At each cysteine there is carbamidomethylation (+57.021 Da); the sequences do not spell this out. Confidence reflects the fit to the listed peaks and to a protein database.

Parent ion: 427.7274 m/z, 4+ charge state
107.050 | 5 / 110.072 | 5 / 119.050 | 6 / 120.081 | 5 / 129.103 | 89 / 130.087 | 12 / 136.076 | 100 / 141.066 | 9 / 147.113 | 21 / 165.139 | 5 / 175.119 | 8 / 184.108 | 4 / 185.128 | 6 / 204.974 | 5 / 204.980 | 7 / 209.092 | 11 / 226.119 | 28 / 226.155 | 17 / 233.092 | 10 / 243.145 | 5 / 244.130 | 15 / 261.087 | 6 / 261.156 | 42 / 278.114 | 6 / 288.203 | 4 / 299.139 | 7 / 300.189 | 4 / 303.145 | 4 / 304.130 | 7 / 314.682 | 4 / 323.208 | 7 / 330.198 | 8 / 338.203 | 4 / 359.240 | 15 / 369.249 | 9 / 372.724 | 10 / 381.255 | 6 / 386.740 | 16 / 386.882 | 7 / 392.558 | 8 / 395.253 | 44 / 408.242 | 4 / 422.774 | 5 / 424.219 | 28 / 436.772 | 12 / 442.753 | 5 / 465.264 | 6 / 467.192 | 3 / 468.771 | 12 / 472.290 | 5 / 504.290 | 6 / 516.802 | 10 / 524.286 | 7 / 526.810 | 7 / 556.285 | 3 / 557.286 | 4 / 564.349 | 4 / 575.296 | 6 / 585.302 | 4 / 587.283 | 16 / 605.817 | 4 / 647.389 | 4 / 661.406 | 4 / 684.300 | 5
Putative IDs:
1) KPPKPQLM[+15.9949]ANYYNK | 0.99
Formula: C78H122N20O21S | Precursor mass error: -0.5 ppm | Intensity explained: 64% | Bond coverage: 9 of 13 | From protein: Eukaryotic translation initiation factor 3 subunit A (EIF3A, Q14152) | Species: Homo sapiens | Observed mass: 1706.880 Da
Fragment annotation: {"y(1)": 147.113, "y(2)": 261.156, "y(3)": 424.219, "y(4)": 587.283, "b(2)": 226.155, "b(3)": 323.208, "b(7)(2+)": 395.253, "b(8)(2+)": 468.771, "b(9)(2+)": 504.290, "y(1)-H2O": 129.103, "y(1)-NH3": 130.087, "y(2)-H2O": 243.145, "y(2)-NH3": 244.130, "y(5)-NH3": 684.300, "b(6)-NH3(2+)": 330.198, "b(7)-NH3(2+)": 386.740, "internal PQ": 226.119, "internal NY": 278.114, "internal PKPQL": 564.349, "internal PPKPQL": 661.406, "imm Y": 136.076}

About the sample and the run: Sample: Homo sapiens. Recorded for this sample: strain: HEK293; material: cells; method: SILAC labelling; fraction: 10. The digestion used trypsin. Fragmentation = HCD.